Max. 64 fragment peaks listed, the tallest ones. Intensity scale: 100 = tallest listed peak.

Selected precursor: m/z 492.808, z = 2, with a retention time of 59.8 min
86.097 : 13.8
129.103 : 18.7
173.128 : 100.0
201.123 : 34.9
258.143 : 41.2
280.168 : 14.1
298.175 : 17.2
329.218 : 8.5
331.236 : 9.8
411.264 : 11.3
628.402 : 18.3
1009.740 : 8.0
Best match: SLGVPTVIAK (confidence 90%)
Modifications: none | Chemical formula: C45H81N11O13 | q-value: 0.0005 | Species: Streptococcus pneumoniae | Order not fixed by the main ion series: S1-L2, P5-V7, I8-K10
Peak annotations:
a2 173.13
b3 258.14
b2 201.12
y1-H2O 129.10
y6 628.40
int. VPT 298.18
int. VPT-H2O 280.17
L/I immonium 86.10
y3 331.24

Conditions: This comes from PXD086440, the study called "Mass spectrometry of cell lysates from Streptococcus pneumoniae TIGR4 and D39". Species in the dataset: Streptococcus pneumoniae TIGR4 and Streptococcus pneumoniae D39. The protein sample was treated with trypsin for digestion. The instrument was Q Exactive HF.